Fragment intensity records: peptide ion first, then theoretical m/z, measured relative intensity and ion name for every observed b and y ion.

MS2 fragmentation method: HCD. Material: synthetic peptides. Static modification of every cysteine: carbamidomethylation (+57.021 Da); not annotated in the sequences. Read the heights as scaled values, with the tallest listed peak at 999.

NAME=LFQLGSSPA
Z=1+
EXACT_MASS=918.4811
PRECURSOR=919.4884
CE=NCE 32
m/z	rel. int.	Annotation
187.108	450	y2
261.160	280	b2
274.140	110	y3
389.218	999	b3
418.193	10	y5
502.302	120	b4
531.277	80	y6
559.324	110	b5
646.356	50	b6
659.336	30	y7
733.388	50	b7
//

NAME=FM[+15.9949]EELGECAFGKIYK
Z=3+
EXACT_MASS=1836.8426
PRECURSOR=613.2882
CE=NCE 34
m/z	rel. int.	Annotation
147.113	629	y1
295.111	609	b2
304.692	40	y5++
310.176	859	y2
378.226	210	y6++
413.745	80	y7++
423.260	370	y3
424.154	300	b3
493.760	320	y8++
551.355	160	y4
553.196	380	b4
558.281	80	y9++
586.792	460	y10++
608.377	949	y5
643.334	350	y11++
666.280	180	b5
707.855	150	y12++
723.302	170	b6
755.445	999	y6
772.377	290	y13++
826.482	689	y7
845.894	100	y14++
852.344	120	b7
986.513	559	y8
1012.375	20	b8
1083.412	20	b9
1115.555	90	y9
1172.577	430	y10
1285.661	120	y11
1414.703	20	y12
//

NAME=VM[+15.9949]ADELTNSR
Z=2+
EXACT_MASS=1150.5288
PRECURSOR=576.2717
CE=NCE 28
m/z	rel. int.	Annotation
175.119	20	y1
247.111	360	b2
262.151	30	y2
318.148	100	b3
376.194	60	y3
433.175	50	b4
477.242	190	y4
526.737	250	y9++
562.218	30	b5
590.326	150	y5
675.302	20	b6
719.368	160	y6
834.395	260	y7
905.432	999	y8
1052.468	50	y9
//

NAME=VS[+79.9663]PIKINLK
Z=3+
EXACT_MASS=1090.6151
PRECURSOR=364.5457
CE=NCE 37
m/z	rel. int.	Annotation
147.113	939	y1
244.166	40	y4++
260.197	589	y2
267.074	110	b2
308.213	50	y5++
364.755	50	y6++
374.240	999	y3
413.281	70	y7++
487.324	939	y4
615.419	869	y5
728.503	280	y6
//

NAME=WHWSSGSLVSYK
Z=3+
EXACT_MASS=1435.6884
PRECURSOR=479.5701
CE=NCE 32
m/z	rel. int.	Annotation
147.113	330	y1
248.642	50	y4++
305.184	30	y5++
310.176	360	y2
324.146	559	b2
397.208	909	y3
414.675	20	b7++
496.277	999	y4
510.225	200	b3
597.257	70	b4
609.361	230	y5
684.289	20	b5
696.393	100	y6
741.310	90	b6
753.414	100	y7
828.342	160	b7
840.446	20	y8
941.426	50	b8
//